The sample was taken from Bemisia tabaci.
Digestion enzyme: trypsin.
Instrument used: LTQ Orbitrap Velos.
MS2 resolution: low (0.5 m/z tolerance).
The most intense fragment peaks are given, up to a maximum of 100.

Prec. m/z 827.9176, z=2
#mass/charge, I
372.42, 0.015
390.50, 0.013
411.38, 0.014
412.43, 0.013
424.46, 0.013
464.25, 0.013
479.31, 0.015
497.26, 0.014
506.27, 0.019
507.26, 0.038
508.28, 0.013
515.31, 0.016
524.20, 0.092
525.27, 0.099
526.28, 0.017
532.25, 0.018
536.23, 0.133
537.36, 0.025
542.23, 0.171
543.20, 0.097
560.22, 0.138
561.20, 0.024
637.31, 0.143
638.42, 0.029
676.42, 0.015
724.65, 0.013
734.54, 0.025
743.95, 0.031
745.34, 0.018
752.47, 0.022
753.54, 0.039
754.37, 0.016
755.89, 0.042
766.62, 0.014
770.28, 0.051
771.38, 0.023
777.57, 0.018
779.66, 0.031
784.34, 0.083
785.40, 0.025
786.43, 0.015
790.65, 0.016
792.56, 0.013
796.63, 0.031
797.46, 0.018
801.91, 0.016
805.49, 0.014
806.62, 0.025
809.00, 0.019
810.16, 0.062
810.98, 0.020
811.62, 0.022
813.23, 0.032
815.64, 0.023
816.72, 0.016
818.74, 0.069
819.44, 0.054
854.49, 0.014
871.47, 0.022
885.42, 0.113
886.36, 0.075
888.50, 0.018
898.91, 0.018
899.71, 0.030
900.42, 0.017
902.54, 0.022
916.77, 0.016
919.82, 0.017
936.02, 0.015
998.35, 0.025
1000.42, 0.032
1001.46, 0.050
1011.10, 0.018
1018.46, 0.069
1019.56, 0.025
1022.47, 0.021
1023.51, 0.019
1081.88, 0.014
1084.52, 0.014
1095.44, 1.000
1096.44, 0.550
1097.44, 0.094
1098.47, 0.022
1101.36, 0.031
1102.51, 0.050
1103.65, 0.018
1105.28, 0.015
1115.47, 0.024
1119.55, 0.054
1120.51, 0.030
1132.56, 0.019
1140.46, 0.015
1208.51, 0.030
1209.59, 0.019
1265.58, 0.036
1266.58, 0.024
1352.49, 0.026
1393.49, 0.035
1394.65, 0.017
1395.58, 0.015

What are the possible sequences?
TSNSGLPITFTPYEK
How sure: confident, 99%
Also possible: -

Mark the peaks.
y(4): 536.23
y(5): 637.31
y(6): 784.34
y(7): 885.42
y(9): 1095.44
y(11): 1265.58
b(6): 560.22
b(8): 770.28
b(9): 871.47
b(10): 1018.46
b(11): 1119.55
b(6)-H2O: 542.23
b(8)-H2O: 752.47
b(10)-H2O: 1000.42
b(10)-NH3: 1001.46
b(11)-NH3: 1102.51
y(4) isotope: 537.36
b(6) isotope: 561.20
y(5) isotope: 638.42
b(8) isotope: 771.38
y(6) isotope: 785.40
y(7) isotope: 886.36
b(10) isotope: 1019.56
y(9) isotope: 1096.44
b(11)-NH3 isotope: 1103.65
b(11) isotope: 1120.51
y(11) isotope: 1266.58

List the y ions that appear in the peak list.
y4, y5, y6, y7, y9 and y11.

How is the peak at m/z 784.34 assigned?
m/z 784.34 is labelled y(6), which refers to the last 6 residues (FTPYEK), charge 1+.

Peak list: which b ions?
b6, b8, b9, b10 and b11.